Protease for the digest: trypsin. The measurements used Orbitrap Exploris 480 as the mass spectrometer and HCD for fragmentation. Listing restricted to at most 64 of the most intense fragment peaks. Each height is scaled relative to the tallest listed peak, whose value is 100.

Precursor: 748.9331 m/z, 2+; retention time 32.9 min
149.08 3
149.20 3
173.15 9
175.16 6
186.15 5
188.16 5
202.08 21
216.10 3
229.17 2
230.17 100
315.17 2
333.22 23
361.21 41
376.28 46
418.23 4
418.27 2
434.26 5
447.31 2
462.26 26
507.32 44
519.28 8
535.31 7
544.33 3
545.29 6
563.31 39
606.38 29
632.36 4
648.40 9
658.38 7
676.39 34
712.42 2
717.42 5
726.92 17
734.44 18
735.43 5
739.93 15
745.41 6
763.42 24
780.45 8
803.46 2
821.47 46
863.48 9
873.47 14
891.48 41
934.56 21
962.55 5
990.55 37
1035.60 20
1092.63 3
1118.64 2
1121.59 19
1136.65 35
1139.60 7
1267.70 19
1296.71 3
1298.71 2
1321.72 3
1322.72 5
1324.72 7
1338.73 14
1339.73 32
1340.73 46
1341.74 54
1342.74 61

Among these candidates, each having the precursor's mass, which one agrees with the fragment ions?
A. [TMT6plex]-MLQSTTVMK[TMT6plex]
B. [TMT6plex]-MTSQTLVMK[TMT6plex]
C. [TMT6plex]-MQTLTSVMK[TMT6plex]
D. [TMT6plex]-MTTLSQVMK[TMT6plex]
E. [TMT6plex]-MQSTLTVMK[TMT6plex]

D, sequence [TMT6plex]-MTTLSQVMK[TMT6plex]. The number of matched b and y ions is 8 for A, 10 for B, 8 for C, 16 for D and 8 for E.

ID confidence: 0.99
Marked peaks:
  216.10 internal SQ
  230.17 cleaved tag
  315.17 internal SQV
  333.22 a1
  361.21 b1
  376.28 y1
  434.26 a2
  462.26 b2
  507.32 y2
  535.31 a3
  545.29 b3-H2O
  563.31 b3
  606.38 y3
  648.40 a4
  658.38 b4-H2O
  676.39 b4
  717.42 y4-NH3
  734.44 y4
  739.93 precursor-H2O++
  745.41 b5-H2O
  763.42 b5
  803.46 y5-H2O
  821.47 y5
  863.48 a6
  873.47 b6-H2O
  891.48 b6
  934.56 y6
  962.55 a7
  990.55 b7
  1035.60 y7
  1118.64 y8-H2O
  1121.59 b8
  1136.65 y8